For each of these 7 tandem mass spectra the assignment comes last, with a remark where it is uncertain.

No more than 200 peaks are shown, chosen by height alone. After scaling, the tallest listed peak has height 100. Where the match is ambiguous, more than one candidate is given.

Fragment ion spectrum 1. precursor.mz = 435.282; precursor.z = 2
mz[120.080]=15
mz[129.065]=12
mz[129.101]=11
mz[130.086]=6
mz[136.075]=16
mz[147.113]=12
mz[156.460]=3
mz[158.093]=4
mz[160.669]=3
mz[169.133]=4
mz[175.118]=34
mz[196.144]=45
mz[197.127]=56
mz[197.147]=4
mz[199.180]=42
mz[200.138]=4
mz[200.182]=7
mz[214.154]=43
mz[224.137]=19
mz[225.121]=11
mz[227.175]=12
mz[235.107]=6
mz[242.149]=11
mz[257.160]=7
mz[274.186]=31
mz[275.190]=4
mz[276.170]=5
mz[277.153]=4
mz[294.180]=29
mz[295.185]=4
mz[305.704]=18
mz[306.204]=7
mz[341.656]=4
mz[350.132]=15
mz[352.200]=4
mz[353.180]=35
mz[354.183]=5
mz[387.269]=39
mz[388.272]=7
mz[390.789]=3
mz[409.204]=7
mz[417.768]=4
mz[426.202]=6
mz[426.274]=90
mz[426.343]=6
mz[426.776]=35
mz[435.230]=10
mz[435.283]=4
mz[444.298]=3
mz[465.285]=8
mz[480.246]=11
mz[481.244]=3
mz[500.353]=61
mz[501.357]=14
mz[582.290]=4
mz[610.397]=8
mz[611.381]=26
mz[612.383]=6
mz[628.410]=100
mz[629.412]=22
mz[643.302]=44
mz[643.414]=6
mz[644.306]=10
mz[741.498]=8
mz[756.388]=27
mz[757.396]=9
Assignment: QIQLIVR
Confidence in the match: highly likely
Fragment matches:
ion	m/z
y1-NH3	158.09
y1	175.12
LI-CO internal	199.18
LI-CO internal M+1	200.18
a2	214.15
b2-H2O	224.14
b2-NH3	225.12
LI internal	227.18
b2	242.15
y2-NH3	257.16
y2	274.19
y2 M+1	275.19
b3-H2O	352.20
b3-NH3	353.18
b3-NH3 M+1	354.18
y3	387.27
y3 M+1	388.27
parent-H2O^2+	426.27
parent-H2O^2+ M+1	426.78
parent^2+	435.28
y4	500.35
y4 M+1	501.36
y5-NH3	611.38
y5-NH3 M+1	612.38
y5	628.41
y5 M+1	629.41
y6	741.50

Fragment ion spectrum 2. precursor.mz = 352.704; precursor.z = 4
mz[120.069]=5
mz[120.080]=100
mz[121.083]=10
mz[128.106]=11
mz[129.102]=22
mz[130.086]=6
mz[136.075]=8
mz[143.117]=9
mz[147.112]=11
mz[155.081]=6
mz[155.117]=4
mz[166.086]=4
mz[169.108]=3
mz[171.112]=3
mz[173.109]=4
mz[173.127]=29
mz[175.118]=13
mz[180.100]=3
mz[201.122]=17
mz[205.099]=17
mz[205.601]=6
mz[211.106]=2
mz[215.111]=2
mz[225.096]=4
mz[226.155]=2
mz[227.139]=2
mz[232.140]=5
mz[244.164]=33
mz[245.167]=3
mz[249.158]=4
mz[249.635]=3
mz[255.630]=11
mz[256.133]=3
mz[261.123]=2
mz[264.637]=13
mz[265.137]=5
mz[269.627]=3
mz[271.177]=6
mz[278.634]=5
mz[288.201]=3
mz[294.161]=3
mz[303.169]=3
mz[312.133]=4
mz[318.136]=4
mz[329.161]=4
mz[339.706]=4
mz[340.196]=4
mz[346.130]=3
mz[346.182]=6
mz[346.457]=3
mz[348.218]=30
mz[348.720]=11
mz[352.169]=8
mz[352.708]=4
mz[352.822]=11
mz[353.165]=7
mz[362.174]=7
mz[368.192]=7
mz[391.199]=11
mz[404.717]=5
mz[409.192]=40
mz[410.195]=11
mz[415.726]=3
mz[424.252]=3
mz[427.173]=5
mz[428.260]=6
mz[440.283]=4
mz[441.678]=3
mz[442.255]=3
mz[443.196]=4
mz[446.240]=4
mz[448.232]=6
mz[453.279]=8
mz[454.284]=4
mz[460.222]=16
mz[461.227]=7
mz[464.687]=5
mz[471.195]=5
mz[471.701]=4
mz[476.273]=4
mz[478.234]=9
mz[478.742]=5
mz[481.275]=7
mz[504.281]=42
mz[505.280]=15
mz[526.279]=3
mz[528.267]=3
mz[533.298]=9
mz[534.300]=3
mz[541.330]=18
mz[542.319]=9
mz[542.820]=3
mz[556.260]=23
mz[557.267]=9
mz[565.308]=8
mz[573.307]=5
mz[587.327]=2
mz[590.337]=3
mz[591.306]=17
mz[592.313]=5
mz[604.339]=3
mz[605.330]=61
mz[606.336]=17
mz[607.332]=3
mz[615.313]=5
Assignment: none found

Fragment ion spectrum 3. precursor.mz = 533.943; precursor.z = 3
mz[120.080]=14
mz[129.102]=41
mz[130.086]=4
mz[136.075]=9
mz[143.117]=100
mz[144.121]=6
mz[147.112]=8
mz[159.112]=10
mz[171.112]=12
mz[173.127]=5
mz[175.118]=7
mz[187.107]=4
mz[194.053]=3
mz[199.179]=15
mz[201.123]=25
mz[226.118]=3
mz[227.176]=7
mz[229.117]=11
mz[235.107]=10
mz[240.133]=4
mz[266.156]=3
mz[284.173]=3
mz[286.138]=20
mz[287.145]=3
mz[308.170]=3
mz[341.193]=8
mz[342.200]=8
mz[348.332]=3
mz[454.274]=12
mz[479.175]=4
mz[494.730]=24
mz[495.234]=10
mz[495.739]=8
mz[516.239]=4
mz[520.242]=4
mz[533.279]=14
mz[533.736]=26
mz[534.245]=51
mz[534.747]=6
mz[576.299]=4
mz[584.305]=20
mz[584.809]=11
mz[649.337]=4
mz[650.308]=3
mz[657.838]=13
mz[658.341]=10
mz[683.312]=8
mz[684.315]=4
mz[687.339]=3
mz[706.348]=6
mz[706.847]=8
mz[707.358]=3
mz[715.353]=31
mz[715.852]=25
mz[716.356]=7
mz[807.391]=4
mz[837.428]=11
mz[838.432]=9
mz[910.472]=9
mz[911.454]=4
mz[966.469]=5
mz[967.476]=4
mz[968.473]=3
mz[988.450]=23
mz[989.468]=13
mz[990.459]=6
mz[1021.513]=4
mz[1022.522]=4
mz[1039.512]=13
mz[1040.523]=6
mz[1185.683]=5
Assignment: unidentified

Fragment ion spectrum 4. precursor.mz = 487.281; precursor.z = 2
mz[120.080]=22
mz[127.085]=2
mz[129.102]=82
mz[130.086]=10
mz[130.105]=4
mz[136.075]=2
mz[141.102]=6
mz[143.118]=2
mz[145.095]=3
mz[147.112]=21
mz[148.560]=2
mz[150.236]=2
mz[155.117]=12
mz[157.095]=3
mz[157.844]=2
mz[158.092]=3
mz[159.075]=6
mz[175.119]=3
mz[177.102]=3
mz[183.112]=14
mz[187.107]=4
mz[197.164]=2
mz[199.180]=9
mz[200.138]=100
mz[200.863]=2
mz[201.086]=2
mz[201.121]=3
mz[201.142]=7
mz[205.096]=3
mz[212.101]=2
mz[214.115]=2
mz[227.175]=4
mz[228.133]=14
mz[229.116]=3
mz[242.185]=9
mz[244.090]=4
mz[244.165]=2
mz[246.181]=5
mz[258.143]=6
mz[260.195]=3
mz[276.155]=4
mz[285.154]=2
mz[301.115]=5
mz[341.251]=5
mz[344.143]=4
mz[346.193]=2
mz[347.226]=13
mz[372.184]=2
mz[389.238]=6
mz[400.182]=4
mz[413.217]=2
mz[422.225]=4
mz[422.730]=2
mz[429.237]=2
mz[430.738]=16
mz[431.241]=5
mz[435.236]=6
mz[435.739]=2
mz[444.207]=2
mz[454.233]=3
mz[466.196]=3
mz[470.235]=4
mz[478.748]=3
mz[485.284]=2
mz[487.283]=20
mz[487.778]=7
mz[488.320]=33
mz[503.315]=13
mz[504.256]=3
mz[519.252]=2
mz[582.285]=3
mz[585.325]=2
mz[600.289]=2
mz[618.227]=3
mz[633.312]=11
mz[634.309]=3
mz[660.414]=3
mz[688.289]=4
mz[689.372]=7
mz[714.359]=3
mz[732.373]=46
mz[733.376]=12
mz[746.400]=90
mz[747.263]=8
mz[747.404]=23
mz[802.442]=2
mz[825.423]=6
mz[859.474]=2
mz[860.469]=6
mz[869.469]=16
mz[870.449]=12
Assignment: LKVEDIEK
Confidence in the match: highly likely
Fragment matches:
ion	m/z
y1-H2O	129.10
y1-NH3	130.09
y1-H2O M+1	130.11
y1	147.11
b2	242.19
y2-H2O	258.14
y2	276.16
b3	341.25
VED internal	344.14
y3	389.24
y7-NH3^2+	422.23
y7-NH3^2+ M+1	422.73
y7^2+	430.74
y7^2+ M+1	431.24
parent^2+	487.28
b5	585.33
y5	633.31
y6-H2O	714.36
y6	732.37
y6 M+1	733.38
y7	860.47

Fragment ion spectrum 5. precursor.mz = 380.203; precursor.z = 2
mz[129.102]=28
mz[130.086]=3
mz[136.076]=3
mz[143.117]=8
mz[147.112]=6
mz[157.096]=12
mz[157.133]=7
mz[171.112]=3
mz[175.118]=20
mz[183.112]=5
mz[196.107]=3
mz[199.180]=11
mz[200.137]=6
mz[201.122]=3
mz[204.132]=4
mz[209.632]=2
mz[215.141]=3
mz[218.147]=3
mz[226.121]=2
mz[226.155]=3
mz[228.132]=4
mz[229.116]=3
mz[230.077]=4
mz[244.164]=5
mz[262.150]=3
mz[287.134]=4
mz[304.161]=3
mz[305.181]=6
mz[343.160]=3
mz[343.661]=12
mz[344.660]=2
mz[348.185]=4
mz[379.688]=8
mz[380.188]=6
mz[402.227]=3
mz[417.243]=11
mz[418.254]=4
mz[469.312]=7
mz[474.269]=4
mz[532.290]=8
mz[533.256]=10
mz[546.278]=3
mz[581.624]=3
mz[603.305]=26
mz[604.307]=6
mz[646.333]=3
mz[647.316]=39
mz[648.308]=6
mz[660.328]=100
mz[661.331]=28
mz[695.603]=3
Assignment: VGGELER
Confidence in the match: highly likely
Fragment matches:
ion	m/z
a2	129.10
b2	157.10
y1	175.12
b3-H2O	196.11
y2-NH3	287.13
y2	304.16
b4	343.16
y3	417.24
y5	603.31
y5 M+1	604.31
y6	660.33
y6 M+1	661.33

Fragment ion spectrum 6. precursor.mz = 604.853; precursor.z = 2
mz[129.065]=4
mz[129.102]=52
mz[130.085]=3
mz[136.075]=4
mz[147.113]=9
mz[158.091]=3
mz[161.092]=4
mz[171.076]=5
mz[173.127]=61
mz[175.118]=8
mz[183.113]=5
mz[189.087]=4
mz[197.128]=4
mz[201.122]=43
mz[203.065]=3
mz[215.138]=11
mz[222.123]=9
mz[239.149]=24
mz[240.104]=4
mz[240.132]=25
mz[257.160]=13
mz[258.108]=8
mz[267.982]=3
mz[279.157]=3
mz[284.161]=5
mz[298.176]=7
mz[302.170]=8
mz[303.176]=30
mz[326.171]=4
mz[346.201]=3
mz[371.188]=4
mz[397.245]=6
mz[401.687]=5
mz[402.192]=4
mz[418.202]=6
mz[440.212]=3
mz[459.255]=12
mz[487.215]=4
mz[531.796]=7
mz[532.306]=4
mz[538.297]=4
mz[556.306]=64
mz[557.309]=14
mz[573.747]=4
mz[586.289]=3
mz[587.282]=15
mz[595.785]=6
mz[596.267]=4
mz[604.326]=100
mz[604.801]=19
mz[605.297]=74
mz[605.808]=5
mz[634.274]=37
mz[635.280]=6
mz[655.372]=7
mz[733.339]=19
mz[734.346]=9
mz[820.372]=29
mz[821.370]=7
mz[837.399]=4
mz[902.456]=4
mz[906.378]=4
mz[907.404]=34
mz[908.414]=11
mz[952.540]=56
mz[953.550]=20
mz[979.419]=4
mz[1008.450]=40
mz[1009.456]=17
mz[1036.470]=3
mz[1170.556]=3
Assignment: KQPSIVPPSQK
Confidence in the match: highly likely
Fragment matches:
ion	m/z
y1-H2O	129.10
y1-NH3	130.09
y1	147.11
b2-H2O	239.15
b2-NH3	240.13
b2	257.16
PSI internal	298.18
PSIV internal	397.25
y4	459.26
b10^2+	531.80
y5-H2O	538.30
y5	556.31
y5 M+1	557.31
y6	655.37
y9	952.54
y9 M+1	953.55

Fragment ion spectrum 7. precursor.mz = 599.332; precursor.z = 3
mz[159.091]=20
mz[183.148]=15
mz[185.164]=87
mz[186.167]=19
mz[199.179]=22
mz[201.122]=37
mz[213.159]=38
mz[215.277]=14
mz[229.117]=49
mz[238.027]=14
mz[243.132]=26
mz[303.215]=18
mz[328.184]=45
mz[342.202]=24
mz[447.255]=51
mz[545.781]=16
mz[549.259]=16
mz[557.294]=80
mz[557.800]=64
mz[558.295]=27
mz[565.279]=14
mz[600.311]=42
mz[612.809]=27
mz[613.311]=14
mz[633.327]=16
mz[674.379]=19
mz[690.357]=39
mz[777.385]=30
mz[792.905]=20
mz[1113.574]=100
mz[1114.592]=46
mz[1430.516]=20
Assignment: IVDILEPENVEIEKR
Confidence in the match: highly likely
Fragment matches:
ion	m/z
a2	185.16
a2 M+1	186.17
DI-CO internal	201.12
b2	213.16
DI internal	229.12
LE internal	243.13
y2	303.22
b3	328.18
DIL internal	342.20
y9^2+	557.29
y9^2+ M+1	557.80
y10-H2O^2+	612.81
y10-H2O^2+ M+1	613.31
y5	674.38
y9	1113.57

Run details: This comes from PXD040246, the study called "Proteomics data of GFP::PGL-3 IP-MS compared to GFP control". Material from Caenorhabditis elegans was analysed. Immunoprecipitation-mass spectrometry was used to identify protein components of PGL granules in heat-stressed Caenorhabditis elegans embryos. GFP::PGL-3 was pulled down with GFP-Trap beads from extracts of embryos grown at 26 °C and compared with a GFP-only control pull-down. Experimental condition: material: embryos; treatment: heat stress (26 °C); extract: GFP-Trap immunoprecipitation. Digested with trypsin. The fragmentation method was HCD, and the measurements were made on Orbitrap Exploris 480.